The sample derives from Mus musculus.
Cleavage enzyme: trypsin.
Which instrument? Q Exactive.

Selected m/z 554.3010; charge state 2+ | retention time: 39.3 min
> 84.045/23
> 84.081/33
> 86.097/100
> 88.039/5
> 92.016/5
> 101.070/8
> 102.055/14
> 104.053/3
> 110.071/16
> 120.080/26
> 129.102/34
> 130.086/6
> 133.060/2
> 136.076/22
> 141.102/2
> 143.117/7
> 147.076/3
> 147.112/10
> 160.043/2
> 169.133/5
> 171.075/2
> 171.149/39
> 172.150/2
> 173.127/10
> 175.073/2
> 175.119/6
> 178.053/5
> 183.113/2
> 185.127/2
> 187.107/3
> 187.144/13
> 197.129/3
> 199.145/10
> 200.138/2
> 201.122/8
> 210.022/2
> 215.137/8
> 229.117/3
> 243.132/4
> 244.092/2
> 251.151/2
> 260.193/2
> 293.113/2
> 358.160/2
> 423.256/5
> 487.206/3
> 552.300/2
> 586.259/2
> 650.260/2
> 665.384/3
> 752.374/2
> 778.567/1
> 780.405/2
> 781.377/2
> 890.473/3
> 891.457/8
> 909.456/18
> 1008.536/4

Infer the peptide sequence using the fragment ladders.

Neutral precursor mass: 1106.587 Da, from m/z 554.3010 at charge 2+.

The y series is read from the C-terminus and starts from water plus a proton (19.018):
y1 147.112: +128.094 = K
y2 260.193: +113.081 = L/I
y3 423.256: +163.063 = Y
y4 552.300: +129.044 = E
y5 665.384: +113.084 = L/I
y6 780.405: +115.021 = D
y7 909.456: +129.051 = E
y8 1008.536: +99.080 = V
MH+ minus the last y ion: 99.06 = V

It matches VVEDIEYLK, which is 1106.586 Da by calculation. The masses do not tell L from I, so that choice is not read from the ladders.

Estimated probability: 0.99
Fragment matches:
E-18 immonium	84.045
K-17 immonium	84.081
L/I immonium	86.097
D immonium	88.039
E immonium	102.055
y1-18	129.102
y1-17	130.086
Y immonium	136.076
y1	147.112
a2	171.149
b2	199.145
int VE-28	201.122
int IE-28	215.137
int VE	229.117
int IE	243.132
y2	260.193
int EY	293.113
int EDI	358.160
y3	423.256
y4	552.300
y5	665.384
y6	780.405
y7-18	891.457
y7	909.456
y8	1008.536